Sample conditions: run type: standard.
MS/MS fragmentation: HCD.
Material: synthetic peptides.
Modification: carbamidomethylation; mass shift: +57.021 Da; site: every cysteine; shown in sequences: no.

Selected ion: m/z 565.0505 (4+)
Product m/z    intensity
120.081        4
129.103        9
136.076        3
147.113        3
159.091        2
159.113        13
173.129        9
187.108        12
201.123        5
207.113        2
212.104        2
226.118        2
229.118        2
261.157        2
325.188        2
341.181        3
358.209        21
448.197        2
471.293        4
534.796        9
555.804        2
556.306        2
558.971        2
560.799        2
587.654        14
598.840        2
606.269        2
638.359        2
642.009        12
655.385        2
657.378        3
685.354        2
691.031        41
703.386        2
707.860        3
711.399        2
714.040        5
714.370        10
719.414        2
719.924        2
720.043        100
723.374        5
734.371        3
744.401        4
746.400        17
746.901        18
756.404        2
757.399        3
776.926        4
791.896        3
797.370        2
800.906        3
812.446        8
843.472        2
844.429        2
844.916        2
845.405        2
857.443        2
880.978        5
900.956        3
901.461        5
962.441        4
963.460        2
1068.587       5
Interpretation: VSFYHADQLKPQVSWIPNK, very strong
Modified residues: none
Formula: C106H157N27O28
Monoisotopic mass: 2256.1691 Da
Explained intensity: 72%
Bond coverage: 17 of 18
Matched peaks:
y18+++: 720.043
y17+++: 691.031
y3: 358.209
y15+++: 587.654
a2: 159.113
y16+++: 642.009
b2: 187.108
y9++: 534.796
y1-H2O: 129.103
y14++: 812.446
y9: 1068.587
y15++: 880.978
y13++: 776.926
imm. F: 120.081
y6: 744.401
y4: 471.293
imm. Y: 136.076
y1: 147.113
b12++: 707.860
b14++: 800.906
y3-NH3: 341.181
b13++: 757.399
b14-H2O++: 791.896
y5: 657.378
int(PN): 212.104
y2: 261.157
int(PQ): 226.118
imm. W: 159.091
y7: 843.472
int(FYH): 448.197
y11++: 655.385
int(PQV): 325.188
y10++: 598.840
y12++: 719.414
precursor-NH3++++: 560.799